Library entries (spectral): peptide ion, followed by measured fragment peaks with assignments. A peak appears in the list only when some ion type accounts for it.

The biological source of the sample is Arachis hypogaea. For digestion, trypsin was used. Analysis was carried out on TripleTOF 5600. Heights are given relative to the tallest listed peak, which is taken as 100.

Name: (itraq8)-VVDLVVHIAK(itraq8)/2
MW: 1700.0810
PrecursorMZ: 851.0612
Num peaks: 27
110.073 3 immonium H
305.210 6 intact tag
376.280 3 a1
404.276 12 b1
427.255 1 int(VDLV)
451.315 7 y1
503.351 5 b2
522.363 6 y2
533.828 1 b7 2+
618.375 11 b3
635.434 3 y3
731.451 8 b4
772.489 6 y4
830.537 8 b5
842.033 2 precursor-H2O 2+
871.561 3 y5
929.613 4 b6
970.631 3 y6
1038.661 1 a7
1066.644 2 b7
1066.673 3 y7-NH3
1083.721 2 y7
1179.722 4 b8
1198.770 1 y8
1250.770 2 b9
1297.821 4 y9
1701.074 100 precursor
Posterior probability: 99%

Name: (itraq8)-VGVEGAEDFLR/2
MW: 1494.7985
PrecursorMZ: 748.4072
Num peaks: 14
158.093 18 y1-NH3
175.120 81 y1
305.215 26 intact tag
376.291 14 a1
404.278 100 b1
435.272 97 y3
461.297 25 b2
550.307 41 y4
560.366 24 b3
689.417 13 b4
807.411 45 y7
919.427 11 y8-NH3
936.432 27 y8
1092.518 91 y10
Posterior probability: 99%

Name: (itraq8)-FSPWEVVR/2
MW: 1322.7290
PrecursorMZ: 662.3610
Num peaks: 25
158.093 2 y1-NH3
159.093 6 immonium W
175.120 10 y1
257.164 3 y2-NH3
274.191 2 y2
305.210 3 intact tag
371.170 2 int(SPW)
373.254 7 y3
413.183 8 int(PWE)
424.285 5 a1
452.279 14 b1
500.209 2 int(SPWE)
502.295 2 y4
511.324 2 a2
512.252 3 int(PWEV)
521.308 4 b2-H2O
539.311 7 b2
688.382 2 y5
768.396 1 y6-NH3
785.427 16 y6
822.438 2 b4
872.455 15 y7
951.499 3 b5
1050.539 2 b6
1323.730 100 precursor
Posterior probability: 99%

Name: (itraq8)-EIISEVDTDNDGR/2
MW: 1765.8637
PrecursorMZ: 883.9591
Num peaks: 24
175.119 16 y1
232.144 78 y2
305.211 14 intact tag
406.256 21 a1
434.250 100 b1
461.206 55 y4
519.335 8 a2
547.336 44 b2
559.213 8 y5-NH3
660.422 30 b3
677.292 53 y6
747.451 22 b4
874.919 14 precursor-H2O 2+
875.442 20 precursor-NH3 2+
876.484 28 b5
891.367 20 y8
975.565 22 b6
1020.420 10 y9
1089.423 6 y10-H2O
1090.577 24 b7
1107.460 36 y10
1191.634 8 b8
1220.544 16 y11
1333.606 44 y12
Posterior probability: 99%

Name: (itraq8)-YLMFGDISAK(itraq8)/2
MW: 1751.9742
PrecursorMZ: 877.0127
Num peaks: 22
305.211 5 intact tag
440.281 4 a1
451.316 7 y1
468.272 22 b1
522.362 2 y2
553.366 3 a2
581.358 15 b2
609.383 4 y3
684.410 2 a3
712.398 8 b3
722.473 5 y4
831.468 1 a4
859.469 4 b4
894.516 3 y6
916.475 1 b5
1031.511 10 b6
1041.587 5 y7
1144.605 2 b7
1172.639 3 y8
1285.711 7 y9
1302.691 1 b9
1752.969 100 precursor
Posterior probability: 99%